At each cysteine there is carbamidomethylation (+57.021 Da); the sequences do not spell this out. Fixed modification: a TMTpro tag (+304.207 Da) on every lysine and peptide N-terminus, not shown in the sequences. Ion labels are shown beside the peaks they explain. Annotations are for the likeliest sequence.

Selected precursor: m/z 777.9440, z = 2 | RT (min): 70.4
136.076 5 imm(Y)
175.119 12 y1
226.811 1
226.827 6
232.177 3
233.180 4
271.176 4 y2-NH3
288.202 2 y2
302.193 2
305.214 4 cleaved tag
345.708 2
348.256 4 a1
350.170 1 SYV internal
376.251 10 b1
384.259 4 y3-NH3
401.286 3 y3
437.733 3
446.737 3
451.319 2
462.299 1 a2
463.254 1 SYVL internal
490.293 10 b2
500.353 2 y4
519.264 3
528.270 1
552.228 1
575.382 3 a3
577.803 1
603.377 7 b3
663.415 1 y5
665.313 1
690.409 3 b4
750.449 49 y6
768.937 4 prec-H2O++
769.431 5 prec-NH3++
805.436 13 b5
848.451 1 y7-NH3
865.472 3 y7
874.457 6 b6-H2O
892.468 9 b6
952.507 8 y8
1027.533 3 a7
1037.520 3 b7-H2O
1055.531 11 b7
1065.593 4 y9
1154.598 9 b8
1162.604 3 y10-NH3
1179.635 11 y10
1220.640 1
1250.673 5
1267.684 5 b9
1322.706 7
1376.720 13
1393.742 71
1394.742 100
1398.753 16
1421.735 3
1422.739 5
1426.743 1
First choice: ANISDSYVLLR [secure]
PTMs: only the fixed ones
Precursor error: -0.2 ppm
Order not shown by the fragments: none

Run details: The enzyme used for digestion was trypsin. These spectra were measured on Orbitrap Fusion Lumos.